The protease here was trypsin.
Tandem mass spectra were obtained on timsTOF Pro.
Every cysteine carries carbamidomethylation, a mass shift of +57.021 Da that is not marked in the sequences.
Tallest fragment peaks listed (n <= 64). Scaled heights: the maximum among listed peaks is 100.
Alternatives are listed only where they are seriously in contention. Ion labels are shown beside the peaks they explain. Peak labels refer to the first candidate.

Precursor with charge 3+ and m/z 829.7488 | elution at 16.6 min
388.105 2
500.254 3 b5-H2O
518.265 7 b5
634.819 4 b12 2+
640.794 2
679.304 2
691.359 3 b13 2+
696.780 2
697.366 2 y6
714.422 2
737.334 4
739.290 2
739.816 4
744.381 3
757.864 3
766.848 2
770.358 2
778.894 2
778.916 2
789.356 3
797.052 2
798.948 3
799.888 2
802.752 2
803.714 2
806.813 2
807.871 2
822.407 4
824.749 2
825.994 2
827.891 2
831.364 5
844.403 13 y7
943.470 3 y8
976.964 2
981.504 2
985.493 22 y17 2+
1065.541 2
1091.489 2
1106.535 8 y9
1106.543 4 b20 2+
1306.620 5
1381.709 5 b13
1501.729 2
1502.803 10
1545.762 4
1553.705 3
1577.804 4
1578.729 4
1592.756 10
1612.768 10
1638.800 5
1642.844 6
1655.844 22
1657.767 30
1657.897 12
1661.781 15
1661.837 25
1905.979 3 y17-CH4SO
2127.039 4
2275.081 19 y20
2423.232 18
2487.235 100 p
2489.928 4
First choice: VIM[Oxidation]SAPPKDDTPIYVM[Oxidation]GINHEK
P(correct): 0.90
Not ruled out: -
PTMs: oxidation on M3 and oxidation on M16; Formula: C109H175N27O35S2; Mass error: +2.4 ppm; Intensity explained: 42%; Backbone bonds with an ion: 8 of 21; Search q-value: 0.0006; Protein: Glyceraldehyde-3-phosphate dehydrogenase (PBANKA_1326400, A0A509AQ04); Species: Plasmodium berghei; Precursor neutral mass: 2486.225 Da